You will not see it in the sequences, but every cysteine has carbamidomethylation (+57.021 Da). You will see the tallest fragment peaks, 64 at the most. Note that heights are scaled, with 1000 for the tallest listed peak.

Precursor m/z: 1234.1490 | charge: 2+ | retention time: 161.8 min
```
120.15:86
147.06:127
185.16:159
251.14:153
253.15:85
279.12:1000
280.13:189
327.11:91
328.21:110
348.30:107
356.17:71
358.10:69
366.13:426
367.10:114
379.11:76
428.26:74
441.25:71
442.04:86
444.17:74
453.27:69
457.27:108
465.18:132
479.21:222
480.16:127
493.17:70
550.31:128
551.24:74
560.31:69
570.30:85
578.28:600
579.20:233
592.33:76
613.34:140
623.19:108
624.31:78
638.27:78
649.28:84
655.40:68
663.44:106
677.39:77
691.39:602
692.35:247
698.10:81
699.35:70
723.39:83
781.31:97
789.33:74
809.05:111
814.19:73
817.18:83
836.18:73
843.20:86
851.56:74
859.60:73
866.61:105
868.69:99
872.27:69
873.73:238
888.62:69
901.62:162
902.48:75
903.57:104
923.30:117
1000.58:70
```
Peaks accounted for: 251.14 (b2); 279.12 (y2); 366.13 (y3 or b3); 453.27 (y4); 479.21 (b4); 493.17 (y5-NH3); 550.31 (a5); 560.31 (b5-H2O); 578.28 (b5); 579.20 (b5 13C); 623.19 (y6); 663.44 (a6); 691.39 (b6); 692.35 (b6 13C); 809.05 (b15^2); 851.56 (y8); 901.62 (b8); 902.48 (b8 13C); 1000.58 (b9)
Peptide call: LHDLVLPLVM[Oxidation]GVQQGEVLGSSPY
How sure: 0.99
Chemical formula: C111H179N27O34S | Monoisotopic mass: 2466.2828 Da | Mass error: +0.2 ppm | Matched intensity: 51% | Cleavages seen: 10 of 22 | Observed mass: 2466.283 Da | Cleavage: one end was not made by the enzyme

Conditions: The digest was prepared with trypsin. Fragmentation = HCD. Fragment masses are of low resolution, good to about 0.5 m/z.